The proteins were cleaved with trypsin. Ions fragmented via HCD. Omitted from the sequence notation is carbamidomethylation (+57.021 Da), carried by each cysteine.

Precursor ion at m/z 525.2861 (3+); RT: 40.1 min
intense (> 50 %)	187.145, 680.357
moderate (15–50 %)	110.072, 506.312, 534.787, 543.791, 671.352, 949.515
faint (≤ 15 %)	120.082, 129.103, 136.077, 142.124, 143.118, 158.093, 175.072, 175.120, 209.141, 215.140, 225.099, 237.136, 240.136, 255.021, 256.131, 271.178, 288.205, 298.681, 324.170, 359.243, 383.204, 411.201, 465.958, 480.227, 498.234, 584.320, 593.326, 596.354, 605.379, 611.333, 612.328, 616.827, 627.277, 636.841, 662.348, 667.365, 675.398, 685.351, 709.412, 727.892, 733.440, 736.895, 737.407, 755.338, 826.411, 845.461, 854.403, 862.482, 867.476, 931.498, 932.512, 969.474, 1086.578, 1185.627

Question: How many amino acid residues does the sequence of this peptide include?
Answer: 14 residues.

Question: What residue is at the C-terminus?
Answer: Arginine, symbol R.

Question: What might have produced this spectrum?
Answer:
1) TLSSVHSEQVFALR 0.99

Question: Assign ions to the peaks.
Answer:
187.145	a(2)
680.357	y(12) 2+
543.791	y(9) 2+
949.515	y(8)
506.312	y(4)
110.072	immonium H
534.787	y(9)-H2O 2+
671.352	y(12)-H2O 2+
215.140	b(2)
862.482	y(7)
1086.578	y(9)
411.201	int. SSVH
175.120	y(1)
120.082	immonium F
733.440	y(6)
605.379	y(5)
359.243	y(3)
636.841	y(11) 2+
593.326	y(10) 2+
736.895	y(13) 2+
225.099	int. HS
237.136	int. VH
288.205	y(2)
727.892	y(13)-H2O 2+
969.474	b(9)
584.320	y(10)-H2O 2+
324.170	int. SVH
931.498	y(8)-H2O
271.178	y(2)-NH3
158.093	y(1)-NH3
845.461	y(7)-NH3
175.072	int. SS
209.141	int. VH-CO